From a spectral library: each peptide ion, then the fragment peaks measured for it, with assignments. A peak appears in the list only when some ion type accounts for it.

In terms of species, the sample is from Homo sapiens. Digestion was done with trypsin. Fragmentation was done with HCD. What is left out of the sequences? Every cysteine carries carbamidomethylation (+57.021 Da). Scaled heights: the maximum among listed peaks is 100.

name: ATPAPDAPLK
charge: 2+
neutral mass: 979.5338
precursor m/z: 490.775
m/z                  RelativeIntensity    label
129.102              36                   y1-H2O
130.086              12                   y1-NH3
141.102              54                   int. PA-CO
145.097              26                   a2
147.113              21                   y1
155.081              3                    b2-H2O
169.097              57                   int. PA
173.092              24                   b2
199.107              4                    int. TP
213.087              4                    int. PD
252.134              4                    b3-H2O
284.124              7                    int. APD
320.686              31                   y6^2
357.250              18                   y3
381.174              5                    int. PAPD
404.731              43                   y8^2
428.286              24                   y4
452.213              6                    int. PAPDA
481.767              3                    parent-H2O^2
494.259              4                    int. PDAPL
543.310              6                    y5
640.366              100                  y6
711.402              21                   y7
808.455              36                   y8
Assignment confidence: 99%

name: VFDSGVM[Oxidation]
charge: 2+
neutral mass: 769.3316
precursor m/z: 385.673
m/z                  RelativeIntensity    label
102.055              8                    y1-CH4SO
120.081              100                  imm F
129.102              28                   int. GV-CO
157.097              2                    int. GV
166.052              2                    y1
201.123              2                    y2-CH4SO
219.149              72                   a2
247.143              8                    b2
345.176              10                   y4-CH4SO
409.175              17                   y4
460.203              46                   y5-CH4SO
506.190              5                    y5-H2O
524.201              54                   y5
607.272              46                   y6-CH4SO
653.260              4                    y6-H2O
671.270              51                   y6
Assignment confidence: 90%

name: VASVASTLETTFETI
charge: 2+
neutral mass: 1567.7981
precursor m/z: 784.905
m/z                  RelativeIntensity    label
102.055              12                   imm E
120.081              65                   imm F
132.102              36                   y1
143.118              20                   a2
159.113              14                   int. SV-CO
171.112              39                   b2
185.092              7                    int. TT-H2O
187.107              10                   int. SV
203.103              6                    int. TT
213.087              11                   int. ET-H2O
215.139              20                   y2-H2O
221.128              10                   int. TF-CO
231.096              10                   int. ET
233.149              100                  y2
240.134              39                   b3-H2O
249.123              17                   int. TF
258.144              33                   b3
277.117              28                   int. FE
329.181              22                   int. ASVA
329.218              6                    a4
339.202              22                   b4-H2O
344.180              14                   y3-H2O
357.214              8                    b4
360.154              5                    int. TFE-H2O
378.166              20                   int. TFE
491.251              10                   y4-H2O
592.295              8                    y5-H2O
598.317              11                   b7-H2O
711.406              9                    b8-H2O
822.385              7                    y7-H2O
840.443              8                    b9-H2O
941.488              6                    b10-H2O
1042.532             8                    b11-H2O
Assignment confidence: 99%